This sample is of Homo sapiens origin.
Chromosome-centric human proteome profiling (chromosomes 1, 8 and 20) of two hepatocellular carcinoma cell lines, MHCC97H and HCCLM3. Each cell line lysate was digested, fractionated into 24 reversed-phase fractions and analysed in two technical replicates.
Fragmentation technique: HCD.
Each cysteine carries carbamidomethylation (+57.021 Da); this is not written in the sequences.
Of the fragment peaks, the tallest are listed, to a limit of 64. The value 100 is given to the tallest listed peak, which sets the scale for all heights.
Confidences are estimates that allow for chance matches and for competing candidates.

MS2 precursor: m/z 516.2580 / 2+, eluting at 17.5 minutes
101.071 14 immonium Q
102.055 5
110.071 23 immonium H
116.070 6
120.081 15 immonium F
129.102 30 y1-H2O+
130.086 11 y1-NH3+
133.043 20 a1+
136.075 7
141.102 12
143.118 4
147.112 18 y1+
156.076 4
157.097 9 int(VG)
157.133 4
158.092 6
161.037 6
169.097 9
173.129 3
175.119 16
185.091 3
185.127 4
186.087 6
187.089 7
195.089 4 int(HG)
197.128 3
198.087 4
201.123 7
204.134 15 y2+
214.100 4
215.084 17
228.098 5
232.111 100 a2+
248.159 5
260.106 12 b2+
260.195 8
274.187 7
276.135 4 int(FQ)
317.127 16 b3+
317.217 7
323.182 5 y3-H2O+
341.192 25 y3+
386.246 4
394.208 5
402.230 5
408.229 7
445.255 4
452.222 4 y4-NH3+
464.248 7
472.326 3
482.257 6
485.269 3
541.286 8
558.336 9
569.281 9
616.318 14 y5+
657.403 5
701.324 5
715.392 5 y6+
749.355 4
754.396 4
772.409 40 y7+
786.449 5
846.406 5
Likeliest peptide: CVGVFQHGK (confidence 0.99)
Modifications: only the fixed ones | Formula: C45H70N14O12S | Precursor error: -0.4 ppm | Bonds covered: 6 of 8 | Precursor neutral mass: 1030.501 Da